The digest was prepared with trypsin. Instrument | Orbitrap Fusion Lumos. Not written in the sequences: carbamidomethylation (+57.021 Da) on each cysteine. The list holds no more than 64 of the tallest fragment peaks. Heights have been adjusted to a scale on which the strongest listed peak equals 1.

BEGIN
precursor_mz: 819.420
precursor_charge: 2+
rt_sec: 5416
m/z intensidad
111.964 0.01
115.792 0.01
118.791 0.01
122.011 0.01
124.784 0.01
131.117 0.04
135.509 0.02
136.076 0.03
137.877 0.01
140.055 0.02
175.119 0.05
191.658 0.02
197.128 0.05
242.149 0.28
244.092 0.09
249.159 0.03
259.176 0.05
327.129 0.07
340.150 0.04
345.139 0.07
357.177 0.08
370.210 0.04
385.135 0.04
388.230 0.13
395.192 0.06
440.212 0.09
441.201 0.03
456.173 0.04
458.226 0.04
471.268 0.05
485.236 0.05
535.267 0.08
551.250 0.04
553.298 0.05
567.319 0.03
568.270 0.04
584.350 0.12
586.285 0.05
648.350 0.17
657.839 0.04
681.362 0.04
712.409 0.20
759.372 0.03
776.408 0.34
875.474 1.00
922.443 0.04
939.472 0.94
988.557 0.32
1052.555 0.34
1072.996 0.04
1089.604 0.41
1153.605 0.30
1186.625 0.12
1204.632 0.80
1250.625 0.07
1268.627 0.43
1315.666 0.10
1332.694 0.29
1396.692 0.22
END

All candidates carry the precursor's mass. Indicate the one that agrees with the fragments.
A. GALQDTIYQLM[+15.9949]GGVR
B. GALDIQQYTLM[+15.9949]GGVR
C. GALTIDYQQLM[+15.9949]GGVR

Answer: A

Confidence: 99%
Explained peaks:
- 875.474: y8-CH4SO
- 939.472: y8
- 1204.632: y11-CH4SO
- 1268.627: y11
- 1089.604: y10-CH4SO
- 1052.555: y9
- 776.408: y7
- 988.557: y9-CH4SO
- 1153.605: y10
- 1332.694: y12-CH4SO
- 242.149: b3
- 1396.692: y12
- 712.409: y7-CH4SO
- 648.350: y6
- 388.230: y4
- 584.350: y6-CH4SO
- 244.092: internal-QD
- 535.267: y5
- 357.177: internal-LQD
- 327.129: internal-QDT-H2O
- 1250.625: b11
- 345.139: internal-QDT
- 471.268: y5-CH4SO
- 175.119: y1
- 586.285: b6
- 485.236: b5
- 458.226: internal-LQDT
- 681.362: b7-H2O
- 568.270: b6-H2O
- 922.443: y8-NH3
- 370.210: b4
- 136.076: immonium Y